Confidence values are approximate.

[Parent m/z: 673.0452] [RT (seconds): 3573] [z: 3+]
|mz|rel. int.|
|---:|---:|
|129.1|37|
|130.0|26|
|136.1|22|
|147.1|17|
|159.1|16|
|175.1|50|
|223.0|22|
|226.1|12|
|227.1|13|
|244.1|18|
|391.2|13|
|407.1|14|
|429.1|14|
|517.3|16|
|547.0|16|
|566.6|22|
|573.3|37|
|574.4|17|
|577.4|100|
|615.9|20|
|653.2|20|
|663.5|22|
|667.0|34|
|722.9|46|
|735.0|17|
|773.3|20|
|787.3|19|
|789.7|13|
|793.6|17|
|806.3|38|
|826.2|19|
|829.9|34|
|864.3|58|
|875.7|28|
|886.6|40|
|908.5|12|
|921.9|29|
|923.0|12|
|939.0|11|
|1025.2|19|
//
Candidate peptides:
* SYRTNIEPLRVDTLIAR, 0.99
Mods: none
Molecular formula: C88H149N27O27
Error: +1.1 ppm
Explained intensity: 59%
Bond coverage: 8 of 16
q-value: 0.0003
Species: Xenopus laevis
Fragment annotation: 136.1 imm(Y), 175.1 y1, 223.0 a2, 407.1 b3, 573.3 y5, 574.4 y5 iso1, 577.4 y10++, 615.9 b10++, 667.0 prec-H2O+++, 722.9 b12++, 773.3 b13++, 787.3 y7, 806.3 y14++, 829.9 b14++, 864.3 b7, 886.6 b15++, 921.9 b16++

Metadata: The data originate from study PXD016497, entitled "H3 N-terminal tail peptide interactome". The sample was prepared from Xenopus laevis. Sample details: material: egg extract; extract: biotinylated H3.3 N-terminal tail peptide pull-down, streptavidin beads. Enzyme used for proteolysis: trypsin. Run on Orbitrap Fusion, fragmented with HCD. The fragment scans are low resolution (about ±0.5 m/z).